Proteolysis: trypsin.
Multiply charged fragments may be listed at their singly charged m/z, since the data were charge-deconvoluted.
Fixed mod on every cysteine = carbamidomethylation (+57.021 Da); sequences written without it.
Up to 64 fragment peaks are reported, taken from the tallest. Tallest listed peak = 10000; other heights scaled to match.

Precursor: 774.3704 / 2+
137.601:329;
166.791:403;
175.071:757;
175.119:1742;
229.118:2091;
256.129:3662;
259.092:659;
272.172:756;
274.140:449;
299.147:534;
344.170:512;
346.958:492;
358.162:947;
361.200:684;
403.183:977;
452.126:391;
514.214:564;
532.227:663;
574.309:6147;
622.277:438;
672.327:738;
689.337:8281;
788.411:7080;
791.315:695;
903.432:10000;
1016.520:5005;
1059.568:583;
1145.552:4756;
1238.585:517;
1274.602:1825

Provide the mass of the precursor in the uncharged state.
1546.726 Da. Working: subtract the proton mass 1.00728 from the m/z, then multiply by 2.

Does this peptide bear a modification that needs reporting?
Yes. What should be reported: deamidation on N9.

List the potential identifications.
SSVEEIDVN[Deamidated]GGVWR
Assignment confidence: 99%

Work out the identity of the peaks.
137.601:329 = none;
166.791:403 = none;
175.071:757 = b2;
175.119:1742 = y1;
229.118:2091 = int(VE);
256.129:3662 = b3-H2O;
259.092:659 = int(EE);
272.172:756 = none;
274.140:449 = b3;
299.147:534 = none;
344.170:512 = y2-NH3;
346.958:492 = none;
358.162:947 = int(VEE);
361.200:684 = y2;
403.183:977 = b4;
452.126:391 = none;
514.214:564 = b5-H2O;
532.227:663 = b5;
574.309:6147 = y5;
622.277:438 = none;
672.327:738 = none;
689.337:8281 = y6;
788.411:7080 = y7;
791.315:695 = none;
903.432:10000 = y8;
1016.520:5005 = y9;
1059.568:583 = none;
1145.552:4756 = y10;
1238.585:517 = none;
1274.602:1825 = y11